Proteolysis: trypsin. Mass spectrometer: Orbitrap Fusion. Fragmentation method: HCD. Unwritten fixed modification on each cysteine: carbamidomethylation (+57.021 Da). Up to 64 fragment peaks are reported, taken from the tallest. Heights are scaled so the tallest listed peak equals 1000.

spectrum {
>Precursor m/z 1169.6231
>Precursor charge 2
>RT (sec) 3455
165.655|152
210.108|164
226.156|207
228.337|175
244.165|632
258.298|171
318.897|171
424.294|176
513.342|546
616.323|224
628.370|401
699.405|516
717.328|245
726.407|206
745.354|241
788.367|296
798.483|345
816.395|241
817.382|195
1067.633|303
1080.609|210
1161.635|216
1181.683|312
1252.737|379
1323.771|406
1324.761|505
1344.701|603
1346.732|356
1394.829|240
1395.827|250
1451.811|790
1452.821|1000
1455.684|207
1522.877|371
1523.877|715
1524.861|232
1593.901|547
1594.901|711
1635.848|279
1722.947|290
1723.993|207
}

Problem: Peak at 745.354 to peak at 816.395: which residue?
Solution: Taking the difference yields 71.041, in agreement with alanine (A), residue mass 71.037.

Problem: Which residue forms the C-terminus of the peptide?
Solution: K (lysine).

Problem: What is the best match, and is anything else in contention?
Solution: VVGSMAAEAAGAAANGLVVAN[+0.9840]GVIPK
Estimated confidence: 99%

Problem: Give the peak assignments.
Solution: y2-18 226.156; y2 244.165; y5 513.342; b7 616.323; y6 628.370; y7 699.405; y16^2 726.407; b8 745.354; y8 798.483; b9 816.395; y11 1067.633; y12 1181.683; y13 1252.737; y14 1323.771; y16 1451.811; y16 isotope 1452.821; y17 1522.877; y18 1593.901; y18 isotope 1594.901; y19 1722.947

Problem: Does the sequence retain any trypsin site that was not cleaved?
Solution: No site was missed.

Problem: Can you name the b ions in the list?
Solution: b7, b8 and b9.

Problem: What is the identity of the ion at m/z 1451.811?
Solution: Ion y16 is the peak at m/z 1451.811: the last 16 residues (GAAANGLVVANGVIPK), charge 1+.

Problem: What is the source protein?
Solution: NMT1/THI5 like protein (FEAC_16880, A0A0D8FTJ8), residues 115 to 140.